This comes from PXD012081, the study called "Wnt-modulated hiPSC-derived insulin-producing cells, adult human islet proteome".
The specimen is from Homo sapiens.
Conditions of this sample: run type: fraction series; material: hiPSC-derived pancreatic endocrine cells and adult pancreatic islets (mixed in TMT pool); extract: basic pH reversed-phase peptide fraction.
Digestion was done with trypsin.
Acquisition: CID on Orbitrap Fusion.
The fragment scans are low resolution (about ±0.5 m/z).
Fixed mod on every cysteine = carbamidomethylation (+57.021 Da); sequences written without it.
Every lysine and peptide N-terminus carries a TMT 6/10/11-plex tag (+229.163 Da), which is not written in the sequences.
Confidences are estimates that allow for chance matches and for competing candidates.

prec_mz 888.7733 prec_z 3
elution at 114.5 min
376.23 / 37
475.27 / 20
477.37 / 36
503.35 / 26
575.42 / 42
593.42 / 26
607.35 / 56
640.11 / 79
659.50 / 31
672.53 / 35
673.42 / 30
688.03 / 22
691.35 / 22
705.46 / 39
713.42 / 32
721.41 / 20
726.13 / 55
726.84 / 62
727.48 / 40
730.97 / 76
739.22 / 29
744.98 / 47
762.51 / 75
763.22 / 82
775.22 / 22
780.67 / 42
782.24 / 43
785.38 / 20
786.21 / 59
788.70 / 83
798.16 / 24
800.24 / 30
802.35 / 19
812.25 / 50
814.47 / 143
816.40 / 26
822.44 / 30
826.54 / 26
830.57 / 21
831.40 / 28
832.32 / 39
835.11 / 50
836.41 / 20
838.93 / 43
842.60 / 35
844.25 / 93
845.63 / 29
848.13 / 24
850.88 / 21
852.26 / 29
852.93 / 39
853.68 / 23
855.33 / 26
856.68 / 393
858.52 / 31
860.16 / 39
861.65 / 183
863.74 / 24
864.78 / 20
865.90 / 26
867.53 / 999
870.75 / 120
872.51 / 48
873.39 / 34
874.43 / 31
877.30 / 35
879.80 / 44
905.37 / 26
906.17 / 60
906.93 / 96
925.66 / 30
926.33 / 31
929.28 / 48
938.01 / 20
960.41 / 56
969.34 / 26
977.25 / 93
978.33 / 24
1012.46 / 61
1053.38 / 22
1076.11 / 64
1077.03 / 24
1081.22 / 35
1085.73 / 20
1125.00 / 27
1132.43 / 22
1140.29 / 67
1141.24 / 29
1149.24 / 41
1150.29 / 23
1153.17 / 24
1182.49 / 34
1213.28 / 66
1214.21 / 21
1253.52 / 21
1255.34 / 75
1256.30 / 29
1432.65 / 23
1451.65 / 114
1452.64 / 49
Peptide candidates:
  WSPLSEM(+15.99)HPVDYYSSYTK - firm
PTMs: oxidation on M7; Molecular formula: C117[13C]8H180N24[15N]2O36S; Mass error: -0.1 ppm; Explained intensity: 19%; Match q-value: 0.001; Measured neutral mass: 2663.298 Da; Residues whose order the peaks leave open: W1-S5, M7-H8, P9-V10, Y16-K18
Annotated peaks:
640.11  y3
814.47  y5
977.25  y6
1140.29  y7
1255.34  y8
1451.65  y10
800.24  b5
929.28  b6
1213.28  b8
763.22  b11++
844.25  b12++
978.33  y6 iso1
1141.24  y7 iso1
1214.21  b8 iso1
1256.30  y8 iso1
1452.64  y10 iso1